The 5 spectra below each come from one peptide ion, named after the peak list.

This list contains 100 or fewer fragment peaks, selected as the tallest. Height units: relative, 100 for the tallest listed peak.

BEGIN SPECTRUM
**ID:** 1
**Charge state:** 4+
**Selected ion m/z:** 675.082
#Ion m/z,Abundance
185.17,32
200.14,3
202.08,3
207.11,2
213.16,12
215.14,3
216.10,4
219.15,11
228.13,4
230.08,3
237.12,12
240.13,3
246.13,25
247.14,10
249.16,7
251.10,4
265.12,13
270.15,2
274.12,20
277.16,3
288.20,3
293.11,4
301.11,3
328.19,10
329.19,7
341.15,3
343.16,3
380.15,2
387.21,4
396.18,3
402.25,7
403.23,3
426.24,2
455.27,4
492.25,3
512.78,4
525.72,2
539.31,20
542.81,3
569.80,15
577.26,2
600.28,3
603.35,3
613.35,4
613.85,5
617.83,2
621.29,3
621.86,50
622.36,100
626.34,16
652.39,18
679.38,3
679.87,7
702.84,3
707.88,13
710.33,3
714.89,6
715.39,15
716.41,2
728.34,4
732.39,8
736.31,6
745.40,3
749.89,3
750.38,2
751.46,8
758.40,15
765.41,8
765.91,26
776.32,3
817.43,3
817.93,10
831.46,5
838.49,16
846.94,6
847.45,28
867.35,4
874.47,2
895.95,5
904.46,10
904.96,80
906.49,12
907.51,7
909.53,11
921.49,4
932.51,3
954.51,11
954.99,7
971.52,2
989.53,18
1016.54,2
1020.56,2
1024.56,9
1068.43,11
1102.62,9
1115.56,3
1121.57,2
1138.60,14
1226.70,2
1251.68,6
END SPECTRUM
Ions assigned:
* 288.20 = y2 +LR
* 402.25 = y3 +N
* 539.31 = y4 +H
* 270.15 = y4²⁺
* 652.39 = y5 +L
* 751.46 = y6 +V
* 838.49 = y7 +S
* 909.53 = y8 +A
* 455.27 = y8²⁺
* 1024.56 = y9 +D
* 512.78 = y9²⁺
* 1138.60 = y10 +N
* 569.80 = y10²⁺
* 1251.68 = y11 +L
* 626.34 = y11²⁺
* 707.88 = y12²⁺ +Y
* 758.40 = y13²⁺ +T
* 293.11 = b2 +YE
* 492.25 = b4 +KA
* 621.29 = b5 +E
* 736.31 = b6 +D
* 867.35 = b7 +M
* 1068.43 = b9 +SN
* 1121.57 = y10-NH3
* 617.83 = y11-NH3²⁺
* 749.89 = y13-NH3²⁺
* 525.72 = b9-H2O²⁺
* 265.12 = a2
* 301.11 = int NDA
* 343.16 = int LND
Proposed sequence: YEKAEDMSNLTYLNDASVLHNLR picked at isotope +1
Assignment confidence: firm, 99%

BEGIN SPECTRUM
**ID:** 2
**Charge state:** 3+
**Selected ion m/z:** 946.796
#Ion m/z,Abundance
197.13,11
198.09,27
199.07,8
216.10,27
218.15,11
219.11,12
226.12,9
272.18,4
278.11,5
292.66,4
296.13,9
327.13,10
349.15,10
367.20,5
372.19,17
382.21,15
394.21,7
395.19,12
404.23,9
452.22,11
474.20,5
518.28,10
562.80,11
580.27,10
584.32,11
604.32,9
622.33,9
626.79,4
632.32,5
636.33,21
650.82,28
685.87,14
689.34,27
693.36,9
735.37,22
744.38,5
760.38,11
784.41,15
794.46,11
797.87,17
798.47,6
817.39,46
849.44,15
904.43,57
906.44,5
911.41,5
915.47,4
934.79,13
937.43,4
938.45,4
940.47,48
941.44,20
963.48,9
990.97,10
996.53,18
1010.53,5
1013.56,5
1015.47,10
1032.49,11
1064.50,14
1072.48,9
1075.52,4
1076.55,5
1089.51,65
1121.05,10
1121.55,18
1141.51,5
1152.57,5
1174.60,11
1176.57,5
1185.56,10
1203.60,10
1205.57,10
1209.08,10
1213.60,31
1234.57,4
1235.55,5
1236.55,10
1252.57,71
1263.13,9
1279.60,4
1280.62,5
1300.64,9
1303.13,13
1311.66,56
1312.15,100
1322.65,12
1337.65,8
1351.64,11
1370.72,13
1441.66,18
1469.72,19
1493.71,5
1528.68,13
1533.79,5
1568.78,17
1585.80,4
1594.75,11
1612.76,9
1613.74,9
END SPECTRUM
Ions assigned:
* 218.15 = y2 +AK
* 404.23 = y3 +W
* 518.28 = y4 +N
* 632.32 = y5 +N
* 689.34 = y6 +G
* 760.38 = y7 +A
* 817.39 = y8 +G
* 904.43 = y9 +S
* 1032.49 = y10 +Q
* 1089.51 = y11 +G
* 1252.57 = y12 +Y
* 626.79 = y12²⁺
* 1351.64 = y13 +V
* 1612.76 = y15 +NF
* 990.97 = y18²⁺ +RPD
* 1064.50 = y19²⁺ +F
* 1121.05 = y20²⁺ +L
* 1213.60 = y22²⁺ +GQ
* 1263.13 = y23²⁺ +V
* 1311.66 = y24²⁺ +P
* 216.10 = b2 +QS
* 1013.56 = b9
* 1585.80 = b14
* 1015.47 = y10-NH3
* 1072.48 = y11-NH3
* 1234.57 = y12-H2O
* 1235.55 = y12-NH3
* 1594.75 = y15-H2O
* 797.87 = y15-H2O²⁺
* 1176.57 = y21-NH3²⁺
* 1303.13 = y24-NH3²⁺
* 198.09 = b2-H2O
* 199.07 = b2-NH3
* 296.13 = b3-NH3
* 394.21 = b4-H2O
* 395.19 = b4-NH3
* 452.22 = b5-NH3
* 580.27 = b6-NH3
* 693.36 = b7-NH3
* 996.53 = b9-NH3
* 604.32 = b11-H2O²⁺
* 1322.65 = b12-NH3
* 1469.72 = b13-NH3
* 735.37 = b13-NH3²⁺
* 1568.78 = b14-NH3
* 784.41 = b14-H2O²⁺
* 1209.08 = b23-NH3²⁺
* 940.47 = parent-H2O³⁺
* 197.13 = int PV
* 327.13 = int PDN
* 349.15 = int YGQ
* 382.21 = int PVGQ
* 474.20 = int PDNF
* 1121.55 = y20²⁺ isotope
* 1236.55 = y12-NH3 isotope
* 1312.15 = y24²⁺ isotope
Proposed sequence: QSPVGQLFRPDNFVYGQSGAGNNWAK picked at isotope +1
Assignment confidence: firm, 99%

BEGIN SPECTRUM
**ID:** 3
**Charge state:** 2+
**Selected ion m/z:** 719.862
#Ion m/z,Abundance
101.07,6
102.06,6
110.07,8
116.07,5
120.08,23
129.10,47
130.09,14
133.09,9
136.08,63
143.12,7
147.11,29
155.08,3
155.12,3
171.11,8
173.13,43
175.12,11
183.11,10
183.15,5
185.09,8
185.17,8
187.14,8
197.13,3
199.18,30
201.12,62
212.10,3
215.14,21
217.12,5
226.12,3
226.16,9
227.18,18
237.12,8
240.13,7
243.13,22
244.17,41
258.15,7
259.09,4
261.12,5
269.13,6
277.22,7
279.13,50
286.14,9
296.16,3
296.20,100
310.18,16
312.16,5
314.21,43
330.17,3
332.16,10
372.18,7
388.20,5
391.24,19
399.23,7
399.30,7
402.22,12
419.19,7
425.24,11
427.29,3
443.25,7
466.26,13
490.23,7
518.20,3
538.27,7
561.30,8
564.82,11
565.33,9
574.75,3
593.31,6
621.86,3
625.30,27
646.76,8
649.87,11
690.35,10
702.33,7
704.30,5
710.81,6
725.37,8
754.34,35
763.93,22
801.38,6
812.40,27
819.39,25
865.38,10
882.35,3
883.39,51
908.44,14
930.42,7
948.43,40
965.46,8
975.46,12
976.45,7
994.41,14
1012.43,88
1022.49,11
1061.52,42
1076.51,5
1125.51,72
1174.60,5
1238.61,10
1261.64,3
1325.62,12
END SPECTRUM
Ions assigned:
* 147.11 = y1 +K
* 244.17 = y2 +P
* 391.24 = y3 +F
* 538.27 = y4 +M(ox)
* 625.30 = y5 +S
* 754.34 = y6 +E
* 883.39 = y7 +E
* 1012.43 = y8 +E
* 1125.51 = y9 +L
* 1238.61 = y10 +I
* 1325.62 = y11 +S
* 201.12 = b2 +LS
* 314.21 = b3 +I
* 427.29 = b4 +L
* 129.10 = y1-H2O
* 130.09 = y1-NH3
* 226.16 = y2-H2O
* 561.30 = y5-CH4SO
* 690.35 = y6-CH4SO
* 819.39 = y7-CH4SO
* 865.38 = y7-H2O
* 948.43 = y8-CH4SO
* 994.41 = y8-H2O
* 1061.52 = y9-CH4SO
* 1174.60 = y10-CH4SO
* 1261.64 = y11-CH4SO
* 183.11 = b2-H2O
* 296.20 = b3-H2O
* 173.13 = a2
* 399.30 = a4
* 199.18 = int IL-CO
* 215.14 = int LE-CO
* 227.18 = int IL
* 243.13 = int LE
* 259.09 = int EE
* 372.18 = int LEE
* 443.25 = int SILE
* 102.06 = E immonium
* 120.08 = F immonium
Proposed sequence: LSILEEESM(ox)FPK
Assignment confidence: firm, 99%

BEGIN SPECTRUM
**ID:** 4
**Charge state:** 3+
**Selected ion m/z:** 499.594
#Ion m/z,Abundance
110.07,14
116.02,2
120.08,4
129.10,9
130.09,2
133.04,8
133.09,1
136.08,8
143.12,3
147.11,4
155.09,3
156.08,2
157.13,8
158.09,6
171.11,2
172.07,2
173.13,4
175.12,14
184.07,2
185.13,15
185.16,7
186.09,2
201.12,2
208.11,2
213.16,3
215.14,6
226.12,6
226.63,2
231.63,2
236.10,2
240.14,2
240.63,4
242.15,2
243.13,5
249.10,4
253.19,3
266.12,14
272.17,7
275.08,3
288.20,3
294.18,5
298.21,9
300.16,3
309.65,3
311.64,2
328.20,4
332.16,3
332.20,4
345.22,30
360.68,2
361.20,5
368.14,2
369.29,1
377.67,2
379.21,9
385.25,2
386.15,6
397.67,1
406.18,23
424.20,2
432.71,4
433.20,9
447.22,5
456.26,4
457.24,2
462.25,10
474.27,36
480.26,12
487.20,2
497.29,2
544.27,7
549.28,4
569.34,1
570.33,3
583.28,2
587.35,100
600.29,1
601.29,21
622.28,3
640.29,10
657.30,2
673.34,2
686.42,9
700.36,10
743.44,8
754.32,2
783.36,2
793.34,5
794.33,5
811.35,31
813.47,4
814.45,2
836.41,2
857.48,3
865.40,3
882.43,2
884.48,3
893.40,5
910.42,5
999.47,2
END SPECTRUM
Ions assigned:
* 175.12 = y1 +R
* 288.20 = y2 +I
* 345.22 = y3 +G
* 474.27 = y4 +E
* 587.35 = y5 +L
* 294.18 = y5²⁺
* 686.42 = y6 +V
* 743.44 = y7 +G
* 857.48 = y8 +N
* 266.12 = b2 +HQ
* 379.21 = b3 +L
* 480.26 = b4 +T
* 240.63 = b4²⁺
* 640.29 = b5 +C(cam)
* 754.32 = b6 +N
* 377.67 = b6²⁺
* 811.35 = b7 +G
* 406.18 = b7²⁺
* 910.42 = b8 +V
* 158.09 = y1-NH3
* 328.20 = y3-NH3
* 456.26 = y4-H2O
* 457.24 = y4-NH3
* 569.34 = y5-H2O
* 570.33 = y5-NH3
* 249.10 = b2-NH3
* 361.20 = b3-H2O
* 462.25 = b4-H2O
* 231.63 = b4-H2O²⁺
* 622.28 = b5-H2O
* 311.64 = b5-H2O²⁺
* 793.34 = b7-H2O
* 794.33 = b7-NH3
* 397.67 = b7-NH3²⁺
* 893.40 = b8-NH3
* 783.36 = a7
* 882.43 = a8
* 143.12 = int GI-CO
* 171.11 = int GI
* 172.07 = int NG
* 185.16 = int VL-CO
* 213.16 = int VL
* 215.14 = int LT
* 242.15 = int QL
* 243.13 = int LE
* 275.08 = int C(cam)N
* 300.16 = int LEG
* 110.07 = H immonium
* 133.04 = C(cam) immonium
Proposed sequence: HQLTC(cam)NGVLEGIR
Assignment confidence: firm, 99%

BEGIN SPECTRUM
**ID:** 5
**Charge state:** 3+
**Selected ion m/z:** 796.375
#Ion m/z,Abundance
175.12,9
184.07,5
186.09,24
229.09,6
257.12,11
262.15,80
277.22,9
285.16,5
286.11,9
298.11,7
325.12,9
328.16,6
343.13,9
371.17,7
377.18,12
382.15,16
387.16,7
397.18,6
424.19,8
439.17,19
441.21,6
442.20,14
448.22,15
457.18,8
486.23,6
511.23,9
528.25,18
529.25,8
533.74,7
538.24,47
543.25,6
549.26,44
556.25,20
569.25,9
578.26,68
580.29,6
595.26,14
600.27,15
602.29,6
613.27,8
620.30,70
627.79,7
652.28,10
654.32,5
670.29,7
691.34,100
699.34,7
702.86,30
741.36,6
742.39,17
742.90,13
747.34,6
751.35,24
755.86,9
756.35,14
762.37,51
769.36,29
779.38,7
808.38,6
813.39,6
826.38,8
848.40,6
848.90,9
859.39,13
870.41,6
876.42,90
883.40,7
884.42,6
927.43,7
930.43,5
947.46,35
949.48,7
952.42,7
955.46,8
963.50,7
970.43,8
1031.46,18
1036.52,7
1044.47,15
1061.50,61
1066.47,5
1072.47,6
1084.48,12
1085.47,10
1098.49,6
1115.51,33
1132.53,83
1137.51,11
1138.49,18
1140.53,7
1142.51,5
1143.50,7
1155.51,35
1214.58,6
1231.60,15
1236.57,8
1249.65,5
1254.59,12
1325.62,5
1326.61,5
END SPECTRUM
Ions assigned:
* 175.12 = y1 +R
* 262.15 = y2 +S
* 377.18 = y3 +D
* 448.22 = y4 +A
* 549.26 = y5 +T
* 620.30 = y6 +A
* 691.34 = y7 +A
* 762.37 = y8 +A
* 876.42 = y9 +N
* 947.46 = y10 +A
* 1061.50 = y11 +N
* 1132.53 = y12 +A
* 1231.60 = y13 +V
* 229.09 = b4
* 286.11 = b5 +G
* 343.13 = b6 +G
* 457.18 = b8 +GG
* 556.25 = b9 +V
* 613.27 = b10 +G
* 670.29 = b11 +G
* 769.36 = b12 +V
* 826.38 = b13 +G
* 883.40 = b14 +G
* 970.43 = b15 +S
* 1084.48 = b16 +N
* 1155.51 = b17 +A
* 1254.59 = b18 +V
* 1325.62 = b19 +A
* 602.29 = y6-H2O
* 859.39 = y9-NH3
* 930.43 = y10-NH3
* 1044.47 = y11-NH3
* 1115.51 = y12-NH3
* 1214.58 = y13-NH3
* 325.12 = b6-H2O
* 382.15 = b7-H2O
* 439.17 = b8-H2O
* 538.24 = b9-H2O
* 595.26 = b10-H2O
* 652.28 = b11-H2O
* 751.35 = b12-H2O
* 808.38 = b13-H2O
* 952.42 = b15-H2O
* 1066.47 = b16-H2O
* 1137.51 = b17-H2O
* 1138.49 = b17-NH3
* 1236.57 = b18-H2O
* 528.25 = a9
* 741.36 = a12
* 186.09 = int NA
* 257.12 = int ANA
* 285.16 = int NAV
* 328.16 = int ANAA
* 371.17 = int ANAN
Proposed sequence: GGGGGGGGVGGVGGSNAVANANAAATADSR picked at isotope +1
Assignment confidence: firm, 99%

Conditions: This sample is of Drosophila melanogaster origin. The study asks how the Drosophila endopeptidase Neprilysin 4 (Nep4) regulates SERCA-inhibitory Sarcolamban micropeptides, and through them muscle contraction and heart function. In this dataset, anti-GFP pull-downs from third instar larvae expressing GFP-tagged Nep4 in muscle were run to find interaction partners. Label-free quantification was planned against GFP-only control genotypes. Recorded for this sample: material: third instar larvae; genotype: mef2-Gal4 > UAS-Nep4A::roGFP (muscle overexpression of GFP-tagged Nep4); treatment: bait: Nep4A::roGFP; extract: anti-GFP pull-down, on-bead tryptic digest. Proteins were proteolysed with trypsin. Tandem mass spectra were obtained on Q Exactive.